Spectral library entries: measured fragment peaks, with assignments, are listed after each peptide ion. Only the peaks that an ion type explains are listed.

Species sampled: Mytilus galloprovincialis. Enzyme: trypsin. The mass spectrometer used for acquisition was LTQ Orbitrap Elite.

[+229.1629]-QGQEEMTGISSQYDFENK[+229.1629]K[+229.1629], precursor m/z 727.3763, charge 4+
101.070; 7% immonium Q
102.055; 13% immonium E
104.053; 16% immonium M
136.076; 4% immonium Y
143.118; 4% internal-GI-CO
171.112; 4% internal-GI
201.123; 4% internal-IS
216.097; 4% internal-SQ
230.170; 36% whole tag
241.081; 5% internal-EE-H2O
258.144; 5% internal-GIS
259.091; 4% internal-EE
358.227; 4% b1
376.275; 11% y1
415.248; 7% b2
543.308; 36% b3
644.355; 7% a4
672.350; 57% b4
773.398; 15% a5
783.380; 6% b5-H2O
801.394; 100% b5
847.571; 6% y3
932.433; 28% b6
1033.478; 16% b7
1090.503; 55% b8
1123.682; 4% y5
1203.578; 8% b9
1401.767; 6% y7
1703.891; 12% y10
Est. probability: 99%